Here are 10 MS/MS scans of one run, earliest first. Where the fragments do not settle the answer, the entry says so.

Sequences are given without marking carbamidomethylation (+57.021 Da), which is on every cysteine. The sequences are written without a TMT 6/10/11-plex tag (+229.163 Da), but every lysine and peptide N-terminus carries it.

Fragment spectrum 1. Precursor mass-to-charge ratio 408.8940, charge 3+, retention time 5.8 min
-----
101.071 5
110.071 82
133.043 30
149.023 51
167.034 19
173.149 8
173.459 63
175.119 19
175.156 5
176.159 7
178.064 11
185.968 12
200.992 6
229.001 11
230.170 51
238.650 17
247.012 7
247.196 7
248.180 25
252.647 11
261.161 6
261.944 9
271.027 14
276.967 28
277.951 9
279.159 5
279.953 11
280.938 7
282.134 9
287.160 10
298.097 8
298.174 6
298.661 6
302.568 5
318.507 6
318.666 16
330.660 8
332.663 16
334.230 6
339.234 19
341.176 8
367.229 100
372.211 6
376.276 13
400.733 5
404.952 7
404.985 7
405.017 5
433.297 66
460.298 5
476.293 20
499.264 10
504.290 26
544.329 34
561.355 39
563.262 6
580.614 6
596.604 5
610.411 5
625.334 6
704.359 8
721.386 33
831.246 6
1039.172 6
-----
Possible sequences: unassigned

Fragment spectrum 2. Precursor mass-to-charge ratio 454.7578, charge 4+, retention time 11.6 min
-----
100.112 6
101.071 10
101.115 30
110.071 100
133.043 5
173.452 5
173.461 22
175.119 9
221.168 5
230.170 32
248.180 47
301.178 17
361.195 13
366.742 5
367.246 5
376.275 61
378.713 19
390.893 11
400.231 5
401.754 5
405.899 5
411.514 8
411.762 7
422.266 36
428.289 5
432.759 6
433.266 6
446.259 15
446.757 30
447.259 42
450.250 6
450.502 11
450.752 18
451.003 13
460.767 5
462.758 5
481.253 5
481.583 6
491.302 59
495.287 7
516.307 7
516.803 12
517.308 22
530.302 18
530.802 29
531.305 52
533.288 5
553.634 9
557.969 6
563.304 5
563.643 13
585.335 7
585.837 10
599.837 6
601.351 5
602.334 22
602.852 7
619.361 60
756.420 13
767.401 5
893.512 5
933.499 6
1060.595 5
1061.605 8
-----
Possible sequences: unknown

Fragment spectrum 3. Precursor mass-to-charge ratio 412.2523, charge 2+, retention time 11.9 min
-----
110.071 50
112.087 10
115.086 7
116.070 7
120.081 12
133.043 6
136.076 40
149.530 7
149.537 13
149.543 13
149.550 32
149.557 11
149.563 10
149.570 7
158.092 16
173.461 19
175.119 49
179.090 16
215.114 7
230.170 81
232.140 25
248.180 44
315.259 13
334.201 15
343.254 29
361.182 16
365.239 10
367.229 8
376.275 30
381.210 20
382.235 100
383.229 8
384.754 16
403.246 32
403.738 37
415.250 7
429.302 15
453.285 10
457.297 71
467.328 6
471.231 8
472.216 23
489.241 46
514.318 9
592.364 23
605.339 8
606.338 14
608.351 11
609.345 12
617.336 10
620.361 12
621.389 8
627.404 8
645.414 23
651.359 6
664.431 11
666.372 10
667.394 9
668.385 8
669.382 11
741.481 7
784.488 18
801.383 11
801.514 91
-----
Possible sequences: unknown

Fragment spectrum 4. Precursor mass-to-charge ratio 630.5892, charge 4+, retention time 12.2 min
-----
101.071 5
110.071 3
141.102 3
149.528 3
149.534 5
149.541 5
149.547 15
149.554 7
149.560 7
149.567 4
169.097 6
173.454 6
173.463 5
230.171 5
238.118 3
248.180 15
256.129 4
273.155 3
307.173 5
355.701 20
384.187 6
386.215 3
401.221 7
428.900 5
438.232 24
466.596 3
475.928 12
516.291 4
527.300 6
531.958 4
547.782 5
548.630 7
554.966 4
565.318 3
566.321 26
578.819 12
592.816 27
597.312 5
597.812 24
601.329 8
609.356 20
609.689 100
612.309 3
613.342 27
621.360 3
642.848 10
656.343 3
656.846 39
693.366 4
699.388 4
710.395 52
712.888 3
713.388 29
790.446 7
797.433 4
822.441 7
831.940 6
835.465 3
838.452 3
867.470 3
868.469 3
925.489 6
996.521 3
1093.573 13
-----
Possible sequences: no confident match

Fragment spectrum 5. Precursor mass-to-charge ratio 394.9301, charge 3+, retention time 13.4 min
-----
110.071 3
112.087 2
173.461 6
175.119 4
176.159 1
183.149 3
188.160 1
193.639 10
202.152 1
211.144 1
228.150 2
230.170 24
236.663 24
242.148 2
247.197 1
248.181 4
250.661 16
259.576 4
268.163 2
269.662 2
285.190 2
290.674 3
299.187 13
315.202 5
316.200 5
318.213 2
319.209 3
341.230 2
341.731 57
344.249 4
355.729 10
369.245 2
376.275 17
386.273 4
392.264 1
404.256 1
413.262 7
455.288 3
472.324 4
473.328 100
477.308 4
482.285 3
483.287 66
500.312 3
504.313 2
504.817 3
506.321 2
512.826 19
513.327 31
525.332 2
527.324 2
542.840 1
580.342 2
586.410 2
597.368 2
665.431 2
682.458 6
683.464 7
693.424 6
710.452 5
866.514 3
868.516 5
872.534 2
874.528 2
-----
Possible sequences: unassigned

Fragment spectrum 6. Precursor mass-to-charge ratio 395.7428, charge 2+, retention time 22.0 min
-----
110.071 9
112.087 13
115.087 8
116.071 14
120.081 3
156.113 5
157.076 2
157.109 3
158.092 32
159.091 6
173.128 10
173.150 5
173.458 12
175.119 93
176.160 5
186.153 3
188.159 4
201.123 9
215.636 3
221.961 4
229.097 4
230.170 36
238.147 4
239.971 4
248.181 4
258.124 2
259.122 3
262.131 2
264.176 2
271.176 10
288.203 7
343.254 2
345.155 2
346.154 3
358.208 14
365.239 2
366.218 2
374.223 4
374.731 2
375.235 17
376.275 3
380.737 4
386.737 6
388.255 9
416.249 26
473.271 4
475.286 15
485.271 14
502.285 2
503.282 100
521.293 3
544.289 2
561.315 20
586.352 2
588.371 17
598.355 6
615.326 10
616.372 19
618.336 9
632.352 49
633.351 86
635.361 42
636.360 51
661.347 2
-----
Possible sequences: no reliable match

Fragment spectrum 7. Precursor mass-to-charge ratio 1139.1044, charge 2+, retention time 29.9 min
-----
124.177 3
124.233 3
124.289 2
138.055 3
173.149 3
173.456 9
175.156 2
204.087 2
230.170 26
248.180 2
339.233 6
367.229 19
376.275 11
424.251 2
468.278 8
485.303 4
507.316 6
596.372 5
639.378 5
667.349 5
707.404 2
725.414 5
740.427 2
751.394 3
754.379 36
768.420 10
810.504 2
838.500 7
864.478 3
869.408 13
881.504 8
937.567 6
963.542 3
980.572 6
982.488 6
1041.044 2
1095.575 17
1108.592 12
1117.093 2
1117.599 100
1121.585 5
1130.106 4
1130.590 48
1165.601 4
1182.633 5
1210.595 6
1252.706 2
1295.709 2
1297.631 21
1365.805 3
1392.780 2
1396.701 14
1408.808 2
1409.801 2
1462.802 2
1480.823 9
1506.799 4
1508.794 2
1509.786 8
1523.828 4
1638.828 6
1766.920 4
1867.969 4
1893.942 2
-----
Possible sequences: no peptide assigned

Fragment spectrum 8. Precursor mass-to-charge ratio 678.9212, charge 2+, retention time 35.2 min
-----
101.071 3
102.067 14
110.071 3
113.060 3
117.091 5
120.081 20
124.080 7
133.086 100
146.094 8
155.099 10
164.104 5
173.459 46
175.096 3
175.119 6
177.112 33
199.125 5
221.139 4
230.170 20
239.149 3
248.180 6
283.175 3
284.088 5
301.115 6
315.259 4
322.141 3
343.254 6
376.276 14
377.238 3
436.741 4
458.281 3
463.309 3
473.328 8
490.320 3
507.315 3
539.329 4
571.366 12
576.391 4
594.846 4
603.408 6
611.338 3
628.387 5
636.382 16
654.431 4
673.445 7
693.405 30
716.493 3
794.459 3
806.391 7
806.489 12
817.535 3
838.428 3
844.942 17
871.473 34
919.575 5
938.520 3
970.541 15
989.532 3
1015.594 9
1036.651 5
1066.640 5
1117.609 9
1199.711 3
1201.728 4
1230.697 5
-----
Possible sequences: no reliable match
Some peaks fit a peptide that may have been co-isolated: IFLITLDNSDPSLK [z=3] - 376.276 -> y1 | 490.320 -> b2 | 576.391 -> y3 | 603.408 -> b3 | 673.445 -> y4 | 716.493 -> b4 | 817.535 -> b5

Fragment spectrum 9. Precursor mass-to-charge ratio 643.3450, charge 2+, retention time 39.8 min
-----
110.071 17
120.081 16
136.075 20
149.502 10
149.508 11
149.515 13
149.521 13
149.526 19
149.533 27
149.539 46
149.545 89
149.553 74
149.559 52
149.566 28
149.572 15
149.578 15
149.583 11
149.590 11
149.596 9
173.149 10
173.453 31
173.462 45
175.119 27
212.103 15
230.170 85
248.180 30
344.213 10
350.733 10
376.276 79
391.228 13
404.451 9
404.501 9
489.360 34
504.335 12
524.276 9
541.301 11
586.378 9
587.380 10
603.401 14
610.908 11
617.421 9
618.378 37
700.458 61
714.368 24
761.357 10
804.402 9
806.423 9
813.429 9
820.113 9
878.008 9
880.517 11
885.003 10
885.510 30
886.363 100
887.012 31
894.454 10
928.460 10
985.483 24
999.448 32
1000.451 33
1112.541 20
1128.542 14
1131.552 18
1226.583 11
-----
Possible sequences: unknown
Some peaks fit a peptide that may have been co-isolated: MYCSDLLNPNLK [z=3] - 376.276 -> y1 | 489.360 -> y2 | 524.276 -> b2 | 603.401 -> y3 | 700.458 -> y4 | 886.363 -> b5 | 999.448 -> b6 | 1226.583 -> b8

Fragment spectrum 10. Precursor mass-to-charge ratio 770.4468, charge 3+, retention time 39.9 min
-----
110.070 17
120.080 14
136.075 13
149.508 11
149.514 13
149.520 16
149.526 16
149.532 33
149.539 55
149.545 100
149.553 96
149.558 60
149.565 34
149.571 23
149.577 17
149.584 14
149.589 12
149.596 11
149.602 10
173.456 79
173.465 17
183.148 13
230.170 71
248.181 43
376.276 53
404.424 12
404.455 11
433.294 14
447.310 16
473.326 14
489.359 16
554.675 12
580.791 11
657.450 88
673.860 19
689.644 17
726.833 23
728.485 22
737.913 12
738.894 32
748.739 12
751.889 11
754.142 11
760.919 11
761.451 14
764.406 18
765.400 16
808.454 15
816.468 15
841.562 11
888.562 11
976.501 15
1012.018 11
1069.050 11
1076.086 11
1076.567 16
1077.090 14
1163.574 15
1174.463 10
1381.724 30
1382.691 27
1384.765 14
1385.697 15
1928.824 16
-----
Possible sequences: unassigned

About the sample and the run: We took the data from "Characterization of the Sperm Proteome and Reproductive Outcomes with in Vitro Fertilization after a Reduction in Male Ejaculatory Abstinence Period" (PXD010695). organism=Homo sapiens. The sample: material: sperm from semen; clinical group: normal. Digest: trypsin. For these measurements the instrument was Orbitrap Fusion and fragmentation was done by HCD.